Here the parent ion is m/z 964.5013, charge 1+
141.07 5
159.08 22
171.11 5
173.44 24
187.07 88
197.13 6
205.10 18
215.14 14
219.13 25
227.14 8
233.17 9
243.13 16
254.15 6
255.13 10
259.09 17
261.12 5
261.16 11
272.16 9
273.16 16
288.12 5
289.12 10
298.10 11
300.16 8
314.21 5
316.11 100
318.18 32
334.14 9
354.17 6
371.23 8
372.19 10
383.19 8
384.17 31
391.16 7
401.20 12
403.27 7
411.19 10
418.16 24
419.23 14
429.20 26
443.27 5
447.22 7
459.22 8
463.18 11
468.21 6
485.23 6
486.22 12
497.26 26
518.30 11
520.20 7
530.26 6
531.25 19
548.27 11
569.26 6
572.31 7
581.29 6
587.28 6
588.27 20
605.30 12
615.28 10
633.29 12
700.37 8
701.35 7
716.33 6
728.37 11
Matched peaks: 219.13 = y2, 187.07 = b2, 316.11 = b3, 429.20 = b4, 633.29 = b6, 314.21 = y3-H2O, 371.23 = y4-H2O, 518.30 = y5-H2O, 411.19 = b4-H2O, 615.28 = b6-H2O, 728.37 = b7-H2O, 159.08 = a2, 288.12 = a3, 401.20 = a4, 605.30 = a6, 254.15 = GLT-H2O internal, 272.16 = GLT internal, 318.18 = LFG internal, 419.23 = FGLT internal, 447.22 = ELFG internal
Putative peptide: GEELFGLTV (0.99)
Modified residues: none | Chemical formula: C44H69N9O15 | Error: +2.8 ppm | Cleavages seen: 5 of 8 | Protein: Histone-lysine N-methyltransferase 2D (KMT2D, O14686) | Species: Homo sapiens | Neutral mass: 963.494 Da

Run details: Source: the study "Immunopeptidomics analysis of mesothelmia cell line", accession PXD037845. The material is from Homo sapiens. The peptides went into the measurement without being digested by a protease. The instrument used was Orbitrap Fusion.